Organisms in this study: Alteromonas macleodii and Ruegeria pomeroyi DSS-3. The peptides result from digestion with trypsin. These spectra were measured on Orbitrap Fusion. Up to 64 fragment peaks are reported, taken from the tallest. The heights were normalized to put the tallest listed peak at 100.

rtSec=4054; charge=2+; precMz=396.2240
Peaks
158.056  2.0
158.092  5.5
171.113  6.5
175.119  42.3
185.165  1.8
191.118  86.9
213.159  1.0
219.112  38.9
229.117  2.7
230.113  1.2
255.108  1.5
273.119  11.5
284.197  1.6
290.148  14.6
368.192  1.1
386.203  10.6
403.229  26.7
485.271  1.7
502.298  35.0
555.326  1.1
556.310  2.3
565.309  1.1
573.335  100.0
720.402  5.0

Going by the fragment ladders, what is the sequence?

A neutral mass of 790.433 Da follows from the precursor at m/z 396.2240 with charge 2+.

Starting from water plus a proton (19.018), the y series reads from the C-terminus:
y1 175.119: +156.101 = R
y3 403.229: +228.110 = possibly D + L/I, or E + V, or M + P
y5 573.335: +170.106 = possibly A + V, or G + L/I
y6 720.402: +147.067 = F
Gap from the last y ion to MH+: 71.04 = A

b series, read from the N-terminus, beginning at a proton (1.007):
b2 219.112: +218.105 = possibly A + F
b3 290.148: +71.036 = A
b5 502.298: +212.150 = possibly L/I + V
(MH+ - H2O) less the final b ion: 271.13 = possibly D + R

b 290.148 plus y 403.229 differs from the neutral mass plus two protons by 99.07 = V
b 502.298 plus y 403.229 differs from the neutral mass plus two protons by 113.08 = L/I
b 502.298 plus y 175.119 differs from the neutral mass plus two protons by 115.03 = D

Peptide: AFAVLDR | calculated mass: 790.434 Da. Caveat: nothing in these steps tells L from I.

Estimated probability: 99%
What each peak is:
y1: 175.119
y3: 403.229
y5: 573.335
y6: 720.402
b2: 219.112
b3: 290.148
b5: 502.298
y1-17: 158.092
y2-17: 273.119
y3-17: 386.203
y4-17: 485.271
y5-18: 555.326
y5-17: 556.310
a2: 191.118
int. AV: 171.113
int. VL-28: 185.165
int. VL: 213.159
int. LD: 229.117
int. AVL: 284.197